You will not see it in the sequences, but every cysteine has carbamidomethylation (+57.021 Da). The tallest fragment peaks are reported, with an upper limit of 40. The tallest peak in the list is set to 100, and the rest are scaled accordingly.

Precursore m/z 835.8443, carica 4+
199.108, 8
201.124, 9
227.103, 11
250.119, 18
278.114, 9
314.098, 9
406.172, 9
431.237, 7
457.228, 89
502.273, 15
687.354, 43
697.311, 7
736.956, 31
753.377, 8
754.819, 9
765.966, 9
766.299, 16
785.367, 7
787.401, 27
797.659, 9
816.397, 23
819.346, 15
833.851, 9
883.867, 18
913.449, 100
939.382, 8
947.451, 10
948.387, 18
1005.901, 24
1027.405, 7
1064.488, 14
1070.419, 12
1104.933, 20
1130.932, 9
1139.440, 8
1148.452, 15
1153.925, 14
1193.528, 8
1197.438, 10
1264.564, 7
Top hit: HPSN[Deamidated]MMSKLSSEDEEEDEAEDDQSEASGKK [85%]; alternatively HPSNMMSKLSSEDEEEDEAEDDQSEASGKK as its M+1 isotope [5%]
Either deamidation, or the instrument picked a heavier isotope.
Formula: C131H206N36O62S2 | Monoisotopic mass: 3339.3515 Da | Error: -1.0 ppm | Intensity explained: 25% | Backbone bonds with an ion: 10 of 29 | Protein match: Neuroguidin (NGDN, Q8NEJ9) | Precursor neutral mass: 3339.348 Da | Order not shown by the fragments: H1-S11, D21-K30
Peak annotations, assuming the first:
y13^2+: 697.311
y14^2+: 754.819
y15^2+: 819.346
y16^2+: 883.867
y17-H2O^2+: 939.382
y17^2+: 948.387
y18^2+: 1005.901
y10: 1064.488
y19^2+: 1070.419
y20-H2O^2+: 1104.933
y21-H2O^2+: 1148.452
y11: 1193.528
y12: 1264.564

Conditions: The analysed material came from Homo sapiens. Conditions of this sample: material: colorectal cancer cell line; extract: HAMMOC phosphopeptide enrichment (TiO2); strain: RKO. Acquired with HCD fragmentation.